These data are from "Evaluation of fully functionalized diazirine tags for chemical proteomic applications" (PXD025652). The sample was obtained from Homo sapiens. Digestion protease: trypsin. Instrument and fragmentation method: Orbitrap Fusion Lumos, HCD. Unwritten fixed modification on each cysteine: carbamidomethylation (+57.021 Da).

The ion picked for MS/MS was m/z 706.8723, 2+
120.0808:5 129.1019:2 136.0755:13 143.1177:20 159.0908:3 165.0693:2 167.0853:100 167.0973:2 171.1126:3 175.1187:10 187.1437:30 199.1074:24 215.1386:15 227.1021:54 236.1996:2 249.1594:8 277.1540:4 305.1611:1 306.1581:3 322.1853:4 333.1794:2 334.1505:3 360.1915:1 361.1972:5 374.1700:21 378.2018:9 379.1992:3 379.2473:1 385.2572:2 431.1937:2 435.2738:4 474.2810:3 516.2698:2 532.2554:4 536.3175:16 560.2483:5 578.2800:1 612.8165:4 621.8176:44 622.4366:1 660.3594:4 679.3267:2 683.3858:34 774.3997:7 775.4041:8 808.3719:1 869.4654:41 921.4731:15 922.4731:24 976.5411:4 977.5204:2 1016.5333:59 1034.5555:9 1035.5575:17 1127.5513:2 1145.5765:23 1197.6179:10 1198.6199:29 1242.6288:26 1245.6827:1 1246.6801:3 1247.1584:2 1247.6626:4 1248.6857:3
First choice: GIPEFWFTIFR
Estimated confidence: very high, 99%
Chemical formula: C72H97N15O15
Error: +0.8 ppm
Matched intensity: 42%
From protein: Nucleosome assembly protein 1-like 4 (NAP1L4, Q99733)
Residues: 158-168
Organism: Homo sapiens
Precursor neutral mass: 1411.730 Da
Identified fragments: 1016.5333 y7, 621.8176 y9^2, 869.4654 y6, 683.3858 y5, 1242.6288 y9, 1145.5765 y8, 374.1700 internal PEF, 143.1177 a2, 536.3175 y4, 175.1187 y1, 560.2483 internal PEFW, 120.0808 imm F, 322.1853 y2, 612.8165 y9-18^2, 435.2738 y3, 171.1126 b2, 159.0908 imm W, 379.1992 b4-18, 305.1611 y2-17
Probable second peptide in the scan: TLYLFNWIWR, charge 2, m/z 706.38; its peaks: 215.1386 b2, 361.1972 y2, 378.2018 b3, 474.2810 y3, 660.3594 y4, 774.3997 y5, 921.4731 y6, 1034.5555 y7, 1197.6179 y8